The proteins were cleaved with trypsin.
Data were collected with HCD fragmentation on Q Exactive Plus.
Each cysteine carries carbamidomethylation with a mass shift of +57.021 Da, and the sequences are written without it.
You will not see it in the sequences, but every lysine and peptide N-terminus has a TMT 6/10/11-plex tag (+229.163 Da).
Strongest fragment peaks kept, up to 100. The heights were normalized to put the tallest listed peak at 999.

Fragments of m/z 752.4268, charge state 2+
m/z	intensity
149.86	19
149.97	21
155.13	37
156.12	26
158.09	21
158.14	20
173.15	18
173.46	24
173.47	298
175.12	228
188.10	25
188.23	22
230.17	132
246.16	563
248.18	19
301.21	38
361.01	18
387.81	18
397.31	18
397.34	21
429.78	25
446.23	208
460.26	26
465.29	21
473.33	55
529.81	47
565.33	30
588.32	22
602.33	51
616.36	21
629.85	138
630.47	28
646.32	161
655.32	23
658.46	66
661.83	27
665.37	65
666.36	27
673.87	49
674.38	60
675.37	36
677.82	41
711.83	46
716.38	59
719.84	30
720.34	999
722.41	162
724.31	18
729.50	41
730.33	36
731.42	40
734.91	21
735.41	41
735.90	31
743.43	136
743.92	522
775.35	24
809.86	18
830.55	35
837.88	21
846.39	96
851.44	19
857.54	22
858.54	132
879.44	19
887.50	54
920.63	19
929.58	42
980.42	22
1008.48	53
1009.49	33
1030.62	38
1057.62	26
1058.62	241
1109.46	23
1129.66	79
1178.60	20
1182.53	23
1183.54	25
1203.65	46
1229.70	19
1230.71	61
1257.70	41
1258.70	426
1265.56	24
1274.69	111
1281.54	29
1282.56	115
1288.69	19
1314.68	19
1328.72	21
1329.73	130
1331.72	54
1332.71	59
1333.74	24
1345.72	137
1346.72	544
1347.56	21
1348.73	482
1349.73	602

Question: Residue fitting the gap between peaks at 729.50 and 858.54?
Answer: The gap is 129.04, which matches glutamate (E), residue mass 129.04.

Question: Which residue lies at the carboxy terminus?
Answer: Arginine [R].

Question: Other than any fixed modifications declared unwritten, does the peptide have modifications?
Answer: None.

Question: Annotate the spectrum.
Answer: 158.09: y1-17 | 175.12: y1 | 230.17: cleaved tag | 246.16: y2 | 301.21: b1 | 446.23: y4 | 465.29: b5^2 | 529.81: b6^2 | 565.33: b7^2 | 602.33: y9^2 | 629.85: b8^2 | 630.47: a2 | 646.32: y6 | 658.46: b2 | 665.37: b9^2 | 729.50: b3 | 743.43: precursor-18^2 | 743.92: precursor-17^2 | 775.35: y7 | 830.55: a4 | 846.39: y8 | 858.54: b4 | 929.58: b5 | 1030.62: a6 | 1058.62: b6 | 1129.66: b7 | 1203.65: y9 | 1230.71: a8 | 1258.70: b8

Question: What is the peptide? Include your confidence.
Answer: AKAEAEAEAR (prob. 99%)

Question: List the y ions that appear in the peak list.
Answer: y1, y2, y4, y6, y7, y8 and y9.

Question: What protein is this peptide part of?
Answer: MIF4G domain-containing protein (CTHT_0071550, G0SFP0, Chaetomium thermophilum), residues 746 to 755.

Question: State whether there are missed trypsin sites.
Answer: Uncut after K2; total 1.